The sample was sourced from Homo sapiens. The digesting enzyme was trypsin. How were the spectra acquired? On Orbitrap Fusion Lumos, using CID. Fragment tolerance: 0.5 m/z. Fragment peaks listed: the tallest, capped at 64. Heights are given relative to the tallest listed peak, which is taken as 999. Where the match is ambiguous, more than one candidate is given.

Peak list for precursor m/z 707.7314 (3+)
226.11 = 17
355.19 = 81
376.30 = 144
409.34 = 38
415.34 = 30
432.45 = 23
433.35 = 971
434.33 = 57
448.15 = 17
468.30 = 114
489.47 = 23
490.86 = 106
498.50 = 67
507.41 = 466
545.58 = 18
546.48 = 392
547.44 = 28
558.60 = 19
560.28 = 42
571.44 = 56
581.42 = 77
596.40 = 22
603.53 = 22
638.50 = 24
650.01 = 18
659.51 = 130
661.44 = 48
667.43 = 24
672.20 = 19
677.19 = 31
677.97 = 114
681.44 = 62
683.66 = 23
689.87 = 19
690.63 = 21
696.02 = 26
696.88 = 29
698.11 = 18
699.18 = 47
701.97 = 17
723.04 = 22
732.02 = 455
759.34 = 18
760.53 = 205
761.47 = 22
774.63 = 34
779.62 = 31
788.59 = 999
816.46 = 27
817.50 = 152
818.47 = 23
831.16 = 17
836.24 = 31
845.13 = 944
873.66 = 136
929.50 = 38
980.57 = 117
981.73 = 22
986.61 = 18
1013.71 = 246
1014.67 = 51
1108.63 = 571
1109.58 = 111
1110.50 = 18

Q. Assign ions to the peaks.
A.
376.30,y1 +K(tmt)
433.35,y2 +G
546.48,y3 +L
659.51,y4 +L
788.59,y5 +E
1013.71,y7 +PQ
507.41,y7^2
571.44,y8^2 +Q
681.44,y10^2 +GY
489.47,b2 +(tmt)-C(cam)V
560.28,b3 +A
661.44,b4 +T
760.53,b5 +V
817.50,b6 +G
980.57,b7 +Y
490.86,b7^2
1108.63,b8 +Q
603.53,b9^2 +P
667.43,b10^2 +Q
732.02,b11^2 +E
845.13,b13^2 +LL
873.66,b14^2 +G
415.34,y2-18
779.62,b12-18^2
434.33,y2 M+1
547.44,y3 M+1
761.47,b5 M+1
818.47,b6 M+1
981.73,b7 M+1
1014.67,y7 M+1
1109.58,b8 M+1

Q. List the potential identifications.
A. (tmt)-C(cam)VATVGYQPQELLGK(tmt)
P(correct): 99%